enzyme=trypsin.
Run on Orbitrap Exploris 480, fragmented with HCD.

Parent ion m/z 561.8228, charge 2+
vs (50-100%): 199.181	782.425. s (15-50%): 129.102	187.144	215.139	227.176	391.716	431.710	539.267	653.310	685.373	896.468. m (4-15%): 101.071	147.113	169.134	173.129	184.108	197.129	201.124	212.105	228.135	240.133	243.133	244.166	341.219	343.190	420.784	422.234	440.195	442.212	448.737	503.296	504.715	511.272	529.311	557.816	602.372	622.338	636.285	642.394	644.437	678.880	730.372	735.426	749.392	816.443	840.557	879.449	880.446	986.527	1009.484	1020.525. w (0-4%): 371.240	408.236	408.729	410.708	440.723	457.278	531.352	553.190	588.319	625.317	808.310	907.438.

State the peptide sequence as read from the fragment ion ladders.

Precursor (2+) at m/z 561.8228: neutral mass 1121.631 Da.

y ions: C-terminus first, starting mass water plus a proton (19.018):
y1 147.113: +128.095 = K
y2 244.166: +97.053 = P
y4 457.278: +213.112 = maybe G + R, or N + V; order not shown
y5 588.319: +131.041 = M
y6 685.373: +97.054 = P
y7 782.425: +97.052 = P
y8 896.468: +114.043 = N
Interval from the last y ion to the full peptide (MH+): 226.17 = tentatively L/I + L/I

b ions, from the N-terminus, starting at a proton (1.007):
b2 227.176: +226.169 = tentatively L/I + L/I
b3 341.219: +114.043 = N

Combined: (226.169 Da)NPPM(213.112 Da)PK. These steps give only the mass of each gap.

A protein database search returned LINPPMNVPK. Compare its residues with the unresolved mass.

The gap of 226.169 is LI, calculated 226.168.
The gap of 213.112 is NV, calculated 213.111.
Peptide mass: 1121.627 Da (calculated).

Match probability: 0.99
Identified fragments: {"y1-H2O": 129.10, "y1": 147.11, "int. VP-CO": 169.13, "int. NP-CO": 184.11, "int. VP": 197.13, "a2": 199.18, "int. NP": 212.11, "b2": 227.18, "int. IN": 228.14, "y2": 244.17, "b3": 341.22, "y6++": 343.19, "y7++": 391.72, "int. NPPM": 440.20, "int. PMNV": 442.21, "y8++": 448.74, "y4": 457.28, "int. PPMNV": 539.27, "y5": 588.32, "y6": 685.37, "y7": 782.43, "y8-NH3": 879.45, "y8": 896.47}
Looks chimeric with: SEKEQKIPVIVATLK (3+), giving y5 531.35, y6 644.44, b6 730.37, y8 840.56